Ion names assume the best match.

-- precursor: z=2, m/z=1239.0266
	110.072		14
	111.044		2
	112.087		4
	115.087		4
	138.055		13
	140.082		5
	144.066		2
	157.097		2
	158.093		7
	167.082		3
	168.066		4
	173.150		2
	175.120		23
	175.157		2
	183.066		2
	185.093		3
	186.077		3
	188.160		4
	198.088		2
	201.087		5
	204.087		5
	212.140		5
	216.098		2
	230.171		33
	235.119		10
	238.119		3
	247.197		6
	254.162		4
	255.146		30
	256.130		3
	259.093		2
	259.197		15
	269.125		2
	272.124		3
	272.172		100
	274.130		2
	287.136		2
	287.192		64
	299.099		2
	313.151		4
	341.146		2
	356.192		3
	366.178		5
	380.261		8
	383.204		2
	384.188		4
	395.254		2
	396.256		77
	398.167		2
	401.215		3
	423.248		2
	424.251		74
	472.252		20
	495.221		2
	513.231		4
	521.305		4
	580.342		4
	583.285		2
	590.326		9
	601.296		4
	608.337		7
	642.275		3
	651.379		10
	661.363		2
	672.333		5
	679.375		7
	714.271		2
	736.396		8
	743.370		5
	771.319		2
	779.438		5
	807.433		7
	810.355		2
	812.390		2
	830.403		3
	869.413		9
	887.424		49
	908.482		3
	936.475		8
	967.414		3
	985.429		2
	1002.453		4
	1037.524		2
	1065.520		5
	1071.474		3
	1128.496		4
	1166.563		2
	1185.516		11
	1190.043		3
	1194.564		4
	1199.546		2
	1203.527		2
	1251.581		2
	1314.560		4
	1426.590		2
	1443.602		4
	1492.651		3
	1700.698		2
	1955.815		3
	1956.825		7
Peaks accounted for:
110.072: Imm-H
112.087: Imm-R-NH3
157.097: int. PS-CO
158.093: y1-NH3
167.082: int. PS-H2O
175.120: y1
185.093: int. PS
198.088: int. SAG-H2O
201.087: int. AE
216.098: int. SAG
230.171: cleaved tag
235.119: int. HP
238.119: int. PSA-H2O
254.162: y2-H2O
255.146: y2-NH3
256.130: int. PSA
259.093: int. EE
259.197: a1
272.124: int. AAE
272.172: y2
287.136: int. SAGA
287.192: b1
313.151: int. PSAG
383.204: y3-H2O
384.188: y3-NH3
396.256: a2
401.215: y3
424.251: b2
472.252: y4
513.231: int. PSAGAE
521.305: b3
580.342: a4
583.285: y5-H2O
590.326: b4-H2O
601.296: y5
608.337: b4
651.379: a5
661.363: b5-H2O
672.333: y6
679.375: b5
736.396: b6
743.370: y7
779.438: a7
807.433: b7
812.390: y8-H2O
830.403: y8
869.413: y9-H2O
887.424: y9
908.482: a8
936.475: b8
985.429: y10-NH3
1002.453: y10
1037.524: a9
1065.520: b9
1071.474: y11-H3PO4
1128.496: y12-H3PO4
1166.563: a10
1185.516: y13-H3PO4
1190.043: precursor-H3PO4++
1194.564: b10
1251.581: b11
1314.560: y14-H3PO4
1443.602: y15-H3PO4
1492.651: b14-H3PO4
1700.698: y18-H3PO4
1955.815: y21-H3PO4
1956.825: y21-H3PO4 iso1
Plausible peptides:
#1 (+229.16)-GHPSAGAEEEGGS(+79.97)DGSAAEAEPR - near certain
PTMs: a TMT 6/10/11-plex tag on the N-terminus and phosphorylation on S13; Monoisotopic mass: 2476.0343 Da; Mass error: +1.8 ppm; Taxon: Mus musculus; Observed mass: 2476.039 Da; Order not fixed by the main ion series: G12-S13

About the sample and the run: Sample species: Mus musculus. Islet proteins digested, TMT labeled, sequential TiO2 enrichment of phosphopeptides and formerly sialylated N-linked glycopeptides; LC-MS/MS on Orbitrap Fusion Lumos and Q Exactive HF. Sample details: strain: C57BL/6J; material: pancreatic islets.